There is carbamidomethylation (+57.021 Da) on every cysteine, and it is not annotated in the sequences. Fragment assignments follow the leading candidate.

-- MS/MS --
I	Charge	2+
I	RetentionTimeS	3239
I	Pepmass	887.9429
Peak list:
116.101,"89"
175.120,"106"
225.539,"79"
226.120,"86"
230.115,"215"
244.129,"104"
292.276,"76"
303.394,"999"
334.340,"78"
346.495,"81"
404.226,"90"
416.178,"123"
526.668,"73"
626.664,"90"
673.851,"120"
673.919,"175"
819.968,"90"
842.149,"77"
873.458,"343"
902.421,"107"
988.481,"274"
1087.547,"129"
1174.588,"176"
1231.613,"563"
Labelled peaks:
1231.613	y12
873.458	y8
988.481	y9
230.115	b3
1174.588	y11
1087.547	y10
416.178	b5
902.421	b10
175.120	y1
244.129	internal DK
404.226	y3
Leading candidate: SAAADKGSVDNGNALTQR
Estimated confidence: secure, 99%
Mods: none; Formula: C70H119N25O29; Theoretical neutral mass: 1773.8606 Da; Mass error: +6.0 ppm; Bond coverage: 9 of 17; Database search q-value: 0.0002; Precursor neutral mass: 1773.871 Da

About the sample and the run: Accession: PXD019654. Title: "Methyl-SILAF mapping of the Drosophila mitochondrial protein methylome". This sample is of Drosophila melanogaster origin. Digestion protease: trypsin. Ions fragmented via HCD.